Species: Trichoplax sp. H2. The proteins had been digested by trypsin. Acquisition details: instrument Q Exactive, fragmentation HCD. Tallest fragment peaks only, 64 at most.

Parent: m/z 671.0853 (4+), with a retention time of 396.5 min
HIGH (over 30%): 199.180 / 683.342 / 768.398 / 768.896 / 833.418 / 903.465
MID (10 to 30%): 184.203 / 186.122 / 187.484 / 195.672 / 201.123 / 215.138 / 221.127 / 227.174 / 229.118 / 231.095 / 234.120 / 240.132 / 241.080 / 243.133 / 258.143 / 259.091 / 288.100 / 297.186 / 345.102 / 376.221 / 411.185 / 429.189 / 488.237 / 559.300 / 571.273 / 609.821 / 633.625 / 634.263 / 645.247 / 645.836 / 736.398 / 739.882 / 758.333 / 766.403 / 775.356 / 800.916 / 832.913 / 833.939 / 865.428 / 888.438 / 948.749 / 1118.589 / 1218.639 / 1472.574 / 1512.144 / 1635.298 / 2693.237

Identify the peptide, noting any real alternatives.
* IIDDNFGIEEGLM[Oxidation]TTIHAFTATQK (confidence 99%)

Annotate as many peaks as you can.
{"a2": 199.180, "int(ID-CO)": 201.123, "int(TI)": 215.138, "b2": 227.174, "int(ID)": 229.118, "int(EE-CO)": 231.095, "int(EE-H2O)": 241.080, "int(IE)": 243.133, "y2-NH3": 258.143, "int(EE)": 259.091, "int(DDN)": 345.102, "y3": 376.221, "y10++": 559.300, "b5": 571.273, "y11++": 609.821, "y12++": 683.342, "y14-CH4SO++": 736.398, "y13++": 739.882, "b7-NH3": 758.333, "y7": 766.403, "y14++": 768.398, "y14++ 13C": 768.896, "b7": 775.356, "y15-CH4SO++": 800.916, "y15++": 832.913, "b8": 888.438, "y8": 903.465, "y11": 1218.639}

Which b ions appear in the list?
b2, b5, b7 and b8.